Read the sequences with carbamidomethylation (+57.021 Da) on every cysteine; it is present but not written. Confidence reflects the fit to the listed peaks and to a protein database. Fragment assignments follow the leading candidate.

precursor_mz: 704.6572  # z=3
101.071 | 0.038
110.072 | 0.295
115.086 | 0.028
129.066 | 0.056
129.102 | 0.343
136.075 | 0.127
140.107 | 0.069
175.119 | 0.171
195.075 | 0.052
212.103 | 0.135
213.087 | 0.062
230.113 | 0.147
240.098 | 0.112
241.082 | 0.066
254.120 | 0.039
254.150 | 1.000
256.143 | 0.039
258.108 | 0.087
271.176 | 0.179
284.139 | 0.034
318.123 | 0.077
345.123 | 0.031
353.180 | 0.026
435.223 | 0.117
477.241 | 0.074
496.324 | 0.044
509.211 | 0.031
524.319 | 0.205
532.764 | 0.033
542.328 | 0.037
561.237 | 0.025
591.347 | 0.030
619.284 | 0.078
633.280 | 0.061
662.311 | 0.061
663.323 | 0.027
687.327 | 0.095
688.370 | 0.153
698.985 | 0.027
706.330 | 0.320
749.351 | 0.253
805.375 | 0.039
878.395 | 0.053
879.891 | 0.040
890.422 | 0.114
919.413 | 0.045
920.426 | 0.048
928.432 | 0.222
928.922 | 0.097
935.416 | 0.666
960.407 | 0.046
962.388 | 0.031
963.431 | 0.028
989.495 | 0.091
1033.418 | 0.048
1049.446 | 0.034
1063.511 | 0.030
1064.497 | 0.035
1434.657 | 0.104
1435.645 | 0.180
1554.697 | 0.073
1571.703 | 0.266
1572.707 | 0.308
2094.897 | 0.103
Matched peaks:
ion	m/z
y1	175.12
y4	477.24
y7	749.35
y8	878.40
y9	935.42
y10	1063.51
y14	1434.66
y15	1571.70
b2	258.11
b9	1049.45
y15-NH3	1554.70
y17-NH3^2+	919.41
b2-H2O	240.10
b2-NH3	241.08
a1	101.07
a2	230.11
precursor-NH3^3+	698.99
Imm-H	110.07
y15 13C	1572.71
Potential peptides:
- QEPWHGENAKGESGQSTNR: confident, 99%
Formula: C86H130N30O33; Precursor mass error: +3.8 ppm; Bond coverage: 9 of 18; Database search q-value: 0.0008; Order taken from the database: Q1-E2, P3-W4, G6-A9, S13-Q15, S16-N18

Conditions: Digestion was done with trypsin. Analysis was carried out on Q Exactive HF.